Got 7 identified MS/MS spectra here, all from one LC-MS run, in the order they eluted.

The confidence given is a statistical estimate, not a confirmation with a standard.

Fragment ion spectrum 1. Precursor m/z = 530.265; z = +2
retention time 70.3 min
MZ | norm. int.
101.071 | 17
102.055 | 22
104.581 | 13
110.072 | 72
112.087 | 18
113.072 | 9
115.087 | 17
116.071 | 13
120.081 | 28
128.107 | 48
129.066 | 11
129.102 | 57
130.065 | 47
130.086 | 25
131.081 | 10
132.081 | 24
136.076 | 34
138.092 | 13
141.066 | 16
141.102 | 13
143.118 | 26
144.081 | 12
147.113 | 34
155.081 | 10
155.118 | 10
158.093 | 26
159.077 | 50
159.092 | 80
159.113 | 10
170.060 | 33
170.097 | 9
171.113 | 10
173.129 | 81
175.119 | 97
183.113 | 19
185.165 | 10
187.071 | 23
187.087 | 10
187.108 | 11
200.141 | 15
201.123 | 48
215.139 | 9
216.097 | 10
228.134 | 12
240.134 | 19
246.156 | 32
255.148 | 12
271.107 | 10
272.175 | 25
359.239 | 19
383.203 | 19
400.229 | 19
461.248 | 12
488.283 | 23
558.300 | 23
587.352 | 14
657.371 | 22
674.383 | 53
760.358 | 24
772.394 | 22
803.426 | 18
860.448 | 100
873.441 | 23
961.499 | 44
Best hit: WTDVGTPQR
Assignment confidence: very high, 99%
Explained intensity: 22% | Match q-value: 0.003 | Protein match: MobA-like NTP transferase domain protein (L490_3926, A0ABR4RBV1) | Position in protein: 209-217 | Organism: Bordetella bronchiseptica | Observed mass: 1058.515 Da | Order taken from the database: G5-T6, P7-Q8
Ions assigned: 101.07 [immonium Q] | 112.09 [immonium R-NH3] | 158.09 [y1-NH3] | 159.09 [immonium W] | 175.12 [y1] | 383.20 [y3-NH3] | 400.23 [y3] | 558.30 [y5] | 657.37 [y6] | 772.39 [y7] | 873.44 [y8]
Further peaks fit a co-eluting peptide: VTGESVEIAR, 2+, precursor 530.79. Ions: 201.12 [b2] | 246.16 [y2] | 359.24 [y3] | 488.28 [y4] | 587.35 [y5] | 674.38 [y6] | 803.43 [y7] | 860.45 [y8] | 961.50 [y9]

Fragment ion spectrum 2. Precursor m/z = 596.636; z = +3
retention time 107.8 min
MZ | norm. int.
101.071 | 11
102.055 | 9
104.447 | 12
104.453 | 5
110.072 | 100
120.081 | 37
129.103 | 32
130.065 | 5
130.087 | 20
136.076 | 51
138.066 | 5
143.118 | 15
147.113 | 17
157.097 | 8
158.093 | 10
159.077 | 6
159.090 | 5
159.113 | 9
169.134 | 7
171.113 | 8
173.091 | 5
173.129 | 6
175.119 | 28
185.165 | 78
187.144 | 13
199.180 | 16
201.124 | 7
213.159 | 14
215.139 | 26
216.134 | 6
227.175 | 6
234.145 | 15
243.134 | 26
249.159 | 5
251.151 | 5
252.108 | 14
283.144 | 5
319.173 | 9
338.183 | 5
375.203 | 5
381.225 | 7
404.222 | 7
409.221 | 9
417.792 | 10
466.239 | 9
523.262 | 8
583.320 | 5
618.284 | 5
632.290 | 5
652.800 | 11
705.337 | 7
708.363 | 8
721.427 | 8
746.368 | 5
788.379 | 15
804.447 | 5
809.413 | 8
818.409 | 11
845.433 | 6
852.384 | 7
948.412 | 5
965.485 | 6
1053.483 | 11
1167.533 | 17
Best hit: LVTGIHNEDTIEQYR
Assignment confidence: very high, 99%
Explained intensity: 61% | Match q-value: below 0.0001 | Protein match: Argininosuccinate synthase (argG, Q7WKW7) | Position in protein: 307-321 | Organism: Bordetella bronchiseptica | Observed mass: 1786.886 Da | Order taken from the database: L1-V2, T3-I5, E8-D9, I11-E12
Ions assigned: 101.07 [immonium Q] | 102.06 [immonium E] | 110.07 [immonium H] | 136.08 [immonium Y] | 143.12 [internal GI-CO] | 158.09 [y1-NH3] | 159.08 [internal TG] | 171.11 [internal GI] | 173.13 [internal VT-CO] | 175.12 [y1] | 185.17 [a2] | 187.14 [internal TI-CO] | 201.12 [internal VT] | 213.16 [b2] | 215.14 [internal TI] | 243.13 [internal IE] | 251.15 [internal IH] | 252.11 [internal HN] | 338.18 [y2] | 409.22 [internal TGIH] | 466.24 [y3] | 652.80 [y10++] | 708.36 [y5] | 788.38 [y13++] | 809.41 [y6] | 1053.48 [y8] | 1167.53 [y9]

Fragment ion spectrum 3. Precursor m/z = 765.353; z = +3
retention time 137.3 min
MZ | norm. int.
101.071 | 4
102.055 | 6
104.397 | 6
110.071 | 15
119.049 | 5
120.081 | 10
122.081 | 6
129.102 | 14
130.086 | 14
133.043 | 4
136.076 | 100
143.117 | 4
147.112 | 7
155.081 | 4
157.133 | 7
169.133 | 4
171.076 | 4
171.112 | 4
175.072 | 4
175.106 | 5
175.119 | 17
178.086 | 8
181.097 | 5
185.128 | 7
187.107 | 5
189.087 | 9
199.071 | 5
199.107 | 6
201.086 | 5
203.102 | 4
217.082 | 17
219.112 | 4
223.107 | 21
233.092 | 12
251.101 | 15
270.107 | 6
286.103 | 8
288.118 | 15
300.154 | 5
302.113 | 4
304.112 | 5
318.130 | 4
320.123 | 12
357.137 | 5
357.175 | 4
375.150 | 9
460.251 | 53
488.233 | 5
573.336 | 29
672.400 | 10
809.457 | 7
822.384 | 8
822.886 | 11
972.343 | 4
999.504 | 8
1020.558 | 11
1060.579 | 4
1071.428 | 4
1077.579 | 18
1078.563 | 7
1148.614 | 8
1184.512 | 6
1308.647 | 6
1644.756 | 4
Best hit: YSSEALGDYC(+57.02)AGPNHVLPTSR
Assignment confidence: very high, 99%
Explained intensity: 76% | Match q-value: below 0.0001 | Protein match: Histidinol dehydrogenase (hisD, Q7WDY4) | Position in protein: 363-383 | Organism: Bordetella bronchiseptica | Observed mass: 2293.037 Da | Order taken from the database: Y1-S2, S3-L6, G7-Y9, P13-N14, P18-S20
Ions assigned: 102.06 [immonium E] | 110.07 [immonium H] | 133.04 [immonium C(cam)] | 136.08 [immonium Y] | 143.12 [internal LG-CO] | 155.08 [internal GP] | 157.13 [internal AL-CO] | 171.08 [internal TS-H2O] | 171.11 [internal LG] | 175.07 [internal SS] | 175.12 [y1] | 181.10 [internal PT-H2O] | 185.13 [internal AL] | 189.09 [internal TS] | 199.07 [internal SE-H2O] | 199.11 [internal PT] | 201.09 [internal EA] | 217.08 [internal SE] | 223.11 [a2] | 233.09 [b2-H2O] | 251.10 [b2] | 270.11 [internal SEA-H2O] | 286.10 [internal SSE-H2O] | 288.12 [internal SEA] | 304.11 [internal SSE] | 320.12 [b3-H2O] | 357.18 [internal ALGD] | 375.15 [internal SSEA] | 460.25 [y4] | 573.34 [y5] | 672.40 [y6] | 809.46 [y7] | 822.38 [y15++] | 822.89 [y15++ 13C] | 1020.56 [y9] | 1077.58 [y10] | 1148.61 [y11] | 1308.65 [y12]

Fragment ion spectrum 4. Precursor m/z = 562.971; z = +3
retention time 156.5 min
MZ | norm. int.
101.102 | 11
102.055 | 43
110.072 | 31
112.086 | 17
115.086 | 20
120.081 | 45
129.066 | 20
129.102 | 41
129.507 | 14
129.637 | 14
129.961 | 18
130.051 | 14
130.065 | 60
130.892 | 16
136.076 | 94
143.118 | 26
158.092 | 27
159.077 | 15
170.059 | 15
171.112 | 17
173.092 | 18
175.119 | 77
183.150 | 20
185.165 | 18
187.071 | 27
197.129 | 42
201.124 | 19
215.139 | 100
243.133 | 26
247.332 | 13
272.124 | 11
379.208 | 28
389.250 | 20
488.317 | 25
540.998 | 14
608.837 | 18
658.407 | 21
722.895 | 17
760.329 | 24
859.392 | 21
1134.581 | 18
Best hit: ELLDTARDDAVVTLR
Assignment confidence: high, 90%
Explained intensity: 33% | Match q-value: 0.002 | Protein match: OB domain protein (L490_2474, A0ABR4RHK2) | Position in protein: 38-52 | Organism: Bordetella bronchiseptica | Observed mass: 1685.891 Da | Order taken from the database: E1-L2, L3-D4, T5-V11, T13-L14
Ions assigned: 102.06 [a1] | 112.09 [immonium R-NH3] | 158.09 [y1-NH3] | 175.12 [y1] | 215.14 [a2] | 243.13 [b2] | 389.25 [y3] | 488.32 [y4] | 608.84 [y11++] | 722.90 [y13++]

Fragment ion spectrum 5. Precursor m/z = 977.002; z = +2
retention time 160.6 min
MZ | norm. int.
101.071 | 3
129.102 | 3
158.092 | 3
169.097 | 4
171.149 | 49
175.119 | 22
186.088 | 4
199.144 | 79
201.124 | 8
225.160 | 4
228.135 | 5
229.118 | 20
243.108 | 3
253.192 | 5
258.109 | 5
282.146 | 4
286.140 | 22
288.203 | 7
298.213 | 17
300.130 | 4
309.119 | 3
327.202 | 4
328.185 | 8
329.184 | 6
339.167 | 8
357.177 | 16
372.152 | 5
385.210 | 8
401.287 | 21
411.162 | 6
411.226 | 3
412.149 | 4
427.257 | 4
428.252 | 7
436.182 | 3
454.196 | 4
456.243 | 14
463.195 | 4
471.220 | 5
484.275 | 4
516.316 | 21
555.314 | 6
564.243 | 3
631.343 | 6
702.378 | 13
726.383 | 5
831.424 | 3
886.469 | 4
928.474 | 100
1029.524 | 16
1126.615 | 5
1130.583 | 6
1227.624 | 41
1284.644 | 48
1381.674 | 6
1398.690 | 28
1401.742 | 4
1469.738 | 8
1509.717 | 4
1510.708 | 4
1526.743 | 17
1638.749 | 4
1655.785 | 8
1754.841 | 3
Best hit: VVVEGANGPTTPEADDILR
Assignment confidence: very high, 99%
Explained intensity: 85% | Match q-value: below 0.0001 | Protein match: Glutamate dehydrogenase (gdhA, A0ABR4RHF3) | Position in protein: 324-342 | Organism: Bordetella bronchiseptica | Observed mass: 1951.989 Da | Order taken from the database: none
Ions assigned: 158.09 [y1-NH3] | 171.15 [a2] | 175.12 [y1] | 186.09 [internal AN] | 199.14 [b2] | 201.12 [internal VE-CO] | 229.12 [internal VE] | 243.11 [internal GAN] | 258.11 [internal EGA] | 286.14 [internal VEG] | 288.20 [y2] | 298.21 [b3] | 300.13 [internal GANG] | 328.19 [internal VVE] | 357.18 [internal VEGA] | 372.15 [internal EGAN] | 385.21 [internal VVEG] | 401.29 [y3] | 427.26 [b4] | 484.28 [b5] | 516.32 [y4] | 555.31 [b6] | 631.34 [y5] | 702.38 [y6] | 726.38 [b8] | 831.42 [y7] | 928.47 [y8] | 1029.52 [y9] | 1130.58 [y10] | 1227.62 [y11] | 1284.64 [y12] | 1381.67 [y13-NH3] | 1398.69 [y13] | 1469.74 [y14] | 1509.72 [y15-NH3] | 1510.71 [y15-NH3 13C] | 1526.74 [y15] | 1638.75 [y16-NH3] | 1655.79 [y16] | 1754.84 [y17]

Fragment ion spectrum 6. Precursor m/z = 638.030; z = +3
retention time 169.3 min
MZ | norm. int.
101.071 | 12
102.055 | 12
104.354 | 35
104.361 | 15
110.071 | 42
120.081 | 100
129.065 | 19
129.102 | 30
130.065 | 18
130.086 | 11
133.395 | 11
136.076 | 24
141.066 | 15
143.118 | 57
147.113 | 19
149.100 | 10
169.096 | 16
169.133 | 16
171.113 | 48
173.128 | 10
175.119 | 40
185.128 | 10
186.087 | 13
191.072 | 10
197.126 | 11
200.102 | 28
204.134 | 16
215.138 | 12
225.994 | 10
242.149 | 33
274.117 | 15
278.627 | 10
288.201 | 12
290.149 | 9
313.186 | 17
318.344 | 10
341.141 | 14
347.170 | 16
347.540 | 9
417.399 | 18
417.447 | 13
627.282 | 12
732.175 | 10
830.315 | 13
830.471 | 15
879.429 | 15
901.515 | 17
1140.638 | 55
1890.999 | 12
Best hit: AVAAFAQLPAAASLAAANKR
Assignment confidence: high, 90%
Explained intensity: 41% | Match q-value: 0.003 | Protein match: Glycine--tRNA ligase beta subunit (glyS, A0ABR4RBW3) | Position in protein: 589-608 | Organism: Bordetella bronchiseptica | Observed mass: 1911.068 Da | Order taken from the database: A1-V2, F5-L8, P9-A11, A12-K19
Ions assigned: 101.07 [immonium Q] | 120.08 [immonium F] | 143.12 [a2] | 171.11 [b2] | 175.12 [y1] | 242.15 [b3] | 290.15 [internal AAF] | 313.19 [b4] | 347.17 [internal FAQ] | 901.52 [y9] | 1140.64 [y12]

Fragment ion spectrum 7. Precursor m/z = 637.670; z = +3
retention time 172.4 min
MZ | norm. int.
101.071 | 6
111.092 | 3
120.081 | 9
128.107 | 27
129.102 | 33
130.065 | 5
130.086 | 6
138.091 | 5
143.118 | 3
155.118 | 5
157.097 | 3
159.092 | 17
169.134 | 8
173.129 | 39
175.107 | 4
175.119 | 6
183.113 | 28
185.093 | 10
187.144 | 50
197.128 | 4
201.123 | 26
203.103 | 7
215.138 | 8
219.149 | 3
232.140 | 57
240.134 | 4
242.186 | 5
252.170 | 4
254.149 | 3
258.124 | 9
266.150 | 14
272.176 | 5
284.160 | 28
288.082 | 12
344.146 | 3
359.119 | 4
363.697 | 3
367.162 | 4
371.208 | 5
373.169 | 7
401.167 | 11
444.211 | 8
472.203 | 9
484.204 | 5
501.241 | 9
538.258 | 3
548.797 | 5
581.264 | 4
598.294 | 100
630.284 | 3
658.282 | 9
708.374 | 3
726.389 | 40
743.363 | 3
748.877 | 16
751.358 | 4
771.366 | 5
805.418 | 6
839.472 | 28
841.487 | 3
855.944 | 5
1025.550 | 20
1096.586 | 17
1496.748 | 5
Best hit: VTTIGDDIAWIKPGPDGR
Assignment confidence: very high, 99%
Explained intensity: 74% | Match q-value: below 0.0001 | Protein match: Phosphoenolpyruvate carboxykinase [GTP] (pckG, Q7WJQ9) | Position in protein: 296-313 | Organism: Bordetella bronchiseptica | Observed mass: 1909.988 Da | Order taken from the database: V1-T2, G5-I8, G14-D16
Ions assigned: 159.09 [immonium W] | 173.13 [a2] | 175.11 [internal TT-CO] | 175.12 [y1] | 183.11 [b2-H2O] | 185.09 [internal TT-H2O] | 187.14 [internal TI-CO] | 197.13 [internal TI-H2O] | 201.12 [b2] | 203.10 [internal TT] | 215.14 [internal TI] | 232.14 [y2] | 242.19 [internal IK] | 258.12 [internal AW] | 284.16 [b3-H2O] | 288.08 [internal GDD] | 344.15 [internal DDI] | 363.70 [y7++] | 367.16 [internal PGPD] | 371.21 [internal IAW] | 401.17 [internal IGDD] | 501.24 [y5] | 548.80 [y10++] | 581.26 [y6-NH3] | 598.29 [y6] | 708.37 [y7-H2O] | 726.39 [y7] | 748.88 [y14++] | 805.42 [y15++] | 839.47 [y8] | 855.94 [y16++] | 1025.55 [y9] | 1096.59 [y10] | 1496.75 [y14]

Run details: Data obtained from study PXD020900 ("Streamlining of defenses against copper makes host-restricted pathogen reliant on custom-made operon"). The sample was sourced from Bordetella bronchiseptica. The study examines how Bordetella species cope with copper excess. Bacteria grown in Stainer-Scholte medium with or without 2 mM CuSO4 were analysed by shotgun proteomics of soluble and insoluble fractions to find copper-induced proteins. Sample details: material: cells; medium: Stainer-Scholte medium. Proteins were digested with trypsin. For these measurements the instrument was Q Exactive.